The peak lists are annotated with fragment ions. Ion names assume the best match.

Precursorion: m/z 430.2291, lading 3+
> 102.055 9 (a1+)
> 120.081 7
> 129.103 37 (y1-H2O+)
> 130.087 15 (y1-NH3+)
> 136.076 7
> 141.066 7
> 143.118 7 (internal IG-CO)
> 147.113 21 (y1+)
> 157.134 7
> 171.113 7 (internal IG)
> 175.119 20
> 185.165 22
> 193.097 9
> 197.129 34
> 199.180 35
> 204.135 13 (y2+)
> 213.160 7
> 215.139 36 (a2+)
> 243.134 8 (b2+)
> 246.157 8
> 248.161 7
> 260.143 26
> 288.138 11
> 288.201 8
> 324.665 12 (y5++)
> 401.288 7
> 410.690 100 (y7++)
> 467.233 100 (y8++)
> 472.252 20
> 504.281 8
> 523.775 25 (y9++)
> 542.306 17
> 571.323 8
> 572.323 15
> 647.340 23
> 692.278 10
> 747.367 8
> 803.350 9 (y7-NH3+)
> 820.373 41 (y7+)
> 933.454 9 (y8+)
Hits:
#1 ELIIGDRQC(cam)GK	99%
Modifications: carbamidomethylation on C9
Elemental formula: C53H93N17O18S
Monoisotopic mass: 1287.6605 Da
Precursor error: +3.8 ppm
Intensity explained: 58%
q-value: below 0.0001

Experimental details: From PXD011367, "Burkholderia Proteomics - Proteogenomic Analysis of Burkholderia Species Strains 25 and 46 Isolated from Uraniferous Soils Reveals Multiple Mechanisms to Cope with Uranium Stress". The sample comes from Burkholderia sp. H5.7(2011). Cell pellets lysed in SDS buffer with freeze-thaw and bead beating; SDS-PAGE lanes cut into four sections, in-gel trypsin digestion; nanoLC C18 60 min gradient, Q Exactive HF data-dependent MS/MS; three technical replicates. Sample details: strain: SRS-46; genome: SAMN08567954; material: cells; treatment: untreated (no uranium); dose: 0 µM uranium; time: 1 day; medium: 4 M medium with 0.04% yeast extract. Enzyme used for proteolysis: trypsin.